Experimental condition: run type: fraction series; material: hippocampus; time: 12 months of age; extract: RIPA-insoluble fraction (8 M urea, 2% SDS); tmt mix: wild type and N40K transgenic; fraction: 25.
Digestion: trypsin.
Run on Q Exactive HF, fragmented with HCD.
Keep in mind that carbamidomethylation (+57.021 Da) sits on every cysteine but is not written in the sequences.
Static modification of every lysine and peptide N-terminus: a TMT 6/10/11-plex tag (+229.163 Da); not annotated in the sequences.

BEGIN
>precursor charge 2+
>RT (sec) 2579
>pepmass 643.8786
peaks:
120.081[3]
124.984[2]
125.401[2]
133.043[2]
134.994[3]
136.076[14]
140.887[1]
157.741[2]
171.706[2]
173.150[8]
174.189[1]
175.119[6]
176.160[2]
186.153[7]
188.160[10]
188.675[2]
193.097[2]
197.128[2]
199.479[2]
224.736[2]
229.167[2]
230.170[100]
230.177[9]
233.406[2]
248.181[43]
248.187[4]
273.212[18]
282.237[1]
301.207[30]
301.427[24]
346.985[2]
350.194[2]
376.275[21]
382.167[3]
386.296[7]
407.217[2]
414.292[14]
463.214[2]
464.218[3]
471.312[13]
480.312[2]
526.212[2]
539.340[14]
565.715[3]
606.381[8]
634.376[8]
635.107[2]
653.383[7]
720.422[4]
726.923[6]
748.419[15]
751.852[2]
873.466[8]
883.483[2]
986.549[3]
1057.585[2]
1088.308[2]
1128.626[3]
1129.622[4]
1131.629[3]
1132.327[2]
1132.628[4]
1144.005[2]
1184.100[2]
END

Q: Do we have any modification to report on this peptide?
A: No modifications to list.

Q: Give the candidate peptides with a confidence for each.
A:
1) ALGYNYK: 99%

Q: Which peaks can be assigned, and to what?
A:
230.170 cleaved tag
301.207 b(1)
376.275 y(1)
273.212 a(1)
748.419 b(5)
136.076 imm. Y
539.340 y(2)
414.292 b(2)
471.312 b(3)
873.466 y(5)
634.376 b(4)
606.381 a(4)
653.383 y(3)
386.296 a(2)
720.422 a(5)
986.549 y(6)